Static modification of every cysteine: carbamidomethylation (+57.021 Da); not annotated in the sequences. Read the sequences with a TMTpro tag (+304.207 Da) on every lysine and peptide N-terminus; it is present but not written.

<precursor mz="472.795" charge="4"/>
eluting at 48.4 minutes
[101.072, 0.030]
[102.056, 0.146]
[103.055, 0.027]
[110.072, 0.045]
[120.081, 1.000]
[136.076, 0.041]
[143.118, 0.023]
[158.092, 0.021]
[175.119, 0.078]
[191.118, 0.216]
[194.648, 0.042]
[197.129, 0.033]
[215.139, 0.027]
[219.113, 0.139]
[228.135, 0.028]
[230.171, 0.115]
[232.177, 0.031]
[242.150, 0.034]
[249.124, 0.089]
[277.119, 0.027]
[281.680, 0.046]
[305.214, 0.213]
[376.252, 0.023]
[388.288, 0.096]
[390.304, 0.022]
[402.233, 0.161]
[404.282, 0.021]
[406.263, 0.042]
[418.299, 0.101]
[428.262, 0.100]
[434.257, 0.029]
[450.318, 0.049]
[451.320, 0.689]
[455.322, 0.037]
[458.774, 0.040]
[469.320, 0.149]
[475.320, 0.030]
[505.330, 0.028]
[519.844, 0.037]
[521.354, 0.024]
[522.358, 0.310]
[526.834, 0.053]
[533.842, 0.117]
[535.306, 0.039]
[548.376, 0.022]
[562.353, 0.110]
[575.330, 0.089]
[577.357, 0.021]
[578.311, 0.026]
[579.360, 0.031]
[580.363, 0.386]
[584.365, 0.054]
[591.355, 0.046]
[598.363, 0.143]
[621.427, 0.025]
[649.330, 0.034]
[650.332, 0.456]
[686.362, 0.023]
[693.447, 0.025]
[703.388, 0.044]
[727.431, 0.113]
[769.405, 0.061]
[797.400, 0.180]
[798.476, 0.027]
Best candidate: LSKEEIEK (near certain)
Modifications: only the fixed ones; Calculated mass: 1887.1499 Da; Bond coverage: 7 of 7; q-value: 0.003
Fragment ions: 102.056 imm(E), 281.680 y2-H2O^2+, 305.214 cleaved tag, 390.304 a1, 418.299 b1, 451.320 y1, 469.320 b3^2+, 505.330 b2, 533.842 b4^2+, 562.353 y2-H2O, 580.363 y2, 598.363 b5^2+, 693.447 y3, 727.431 y7-NH3^2+

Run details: The sample was taken from Arabidopsis thaliana. Experimental condition: material: seedlings; medium: MS solid medium. Digested with trypsin. Measured on Q Exactive HF (HCD).